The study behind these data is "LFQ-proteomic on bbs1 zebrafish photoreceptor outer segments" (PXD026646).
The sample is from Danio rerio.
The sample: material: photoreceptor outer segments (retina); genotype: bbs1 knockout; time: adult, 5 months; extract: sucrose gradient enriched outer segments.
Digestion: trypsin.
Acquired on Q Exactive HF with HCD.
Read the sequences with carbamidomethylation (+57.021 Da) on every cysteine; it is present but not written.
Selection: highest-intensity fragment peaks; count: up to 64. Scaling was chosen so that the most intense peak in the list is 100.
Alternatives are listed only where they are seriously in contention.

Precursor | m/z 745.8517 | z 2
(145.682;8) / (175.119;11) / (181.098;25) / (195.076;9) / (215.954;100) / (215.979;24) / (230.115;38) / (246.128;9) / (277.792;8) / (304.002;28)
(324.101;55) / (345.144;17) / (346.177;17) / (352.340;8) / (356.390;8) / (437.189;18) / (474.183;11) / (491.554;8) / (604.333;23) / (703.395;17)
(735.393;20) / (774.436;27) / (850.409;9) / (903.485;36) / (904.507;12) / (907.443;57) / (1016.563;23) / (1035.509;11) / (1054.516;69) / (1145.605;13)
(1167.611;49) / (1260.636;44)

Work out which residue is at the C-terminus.
R, arginine.

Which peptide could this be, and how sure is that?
{"YCLFGDTVTTASR": "very strong"}

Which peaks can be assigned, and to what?
| m/z | ion |
|---|---|
| 175.119 | y1+ |
| 324.101 | b2+ |
| 437.189 | b3+ |
| 735.393 | y7+ |
| 850.409 | y8+ |
| 907.443 | y9+ |
| 1054.516 | y10+ |
| 1167.611 | y11+ |
Probable co-eluting peptide: TQDELEAVTNEIK (2+, m/z 745.37): b2+ 230.115, b4+ 474.183, y5+ 604.333, y6+ 703.395, y7+ 774.436, y9+ 1016.563, y10+ 1145.605, y11+ 1260.636